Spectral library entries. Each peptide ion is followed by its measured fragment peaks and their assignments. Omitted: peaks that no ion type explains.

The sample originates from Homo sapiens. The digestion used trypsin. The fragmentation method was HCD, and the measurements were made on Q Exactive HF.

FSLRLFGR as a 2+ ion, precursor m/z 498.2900
86.10 = 100 = imm. L/I
120.08 = 4 = imm. F
175.12 = 2 = y1
207.11 = 2 = a2
235.11 = 2 = b2
348.19 = 2 = b3
362.18 = 2 = y3-17
379.21 = 4 = y3
504.29 = 3 = b4
617.37 = 3 = b5
Match probability: 0.85

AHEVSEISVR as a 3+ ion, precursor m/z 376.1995
84.04 = 19 = imm. E-18
86.10 = 100 = imm. L/I
102.05 = 19 = imm. E
110.07 = 14 = imm. H
112.09 = 2 = imm. R-17
158.09 = 5 = y1-17
159.11 = 10 = int(VS-28)
173.13 = 2 = int(IS-28)
175.12 = 37 = y1
181.11 = 2 = y3^2
183.11 = 1 = int(IS-18)
187.11 = 6 = int(VS)
201.12 = 3 = int(IS)
209.10 = 25 = b2
237.65 = 2 = y4^2
249.10 = 2 = int(HE-18)
257.16 = 4 = y2-17
267.11 = 3 = int(HE)
274.19 = 8 = y2
338.15 = 30 = b3
344.19 = 2 = y3-17
361.22 = 72 = y3
437.21 = 14 = b4
474.30 = 18 = y4
506.23 = 10 = b5-18
524.25 = 2 = b5
585.33 = 4 = y5-18
635.28 = 8 = b6-18
653.28 = 7 = b6
Match probability: 0.99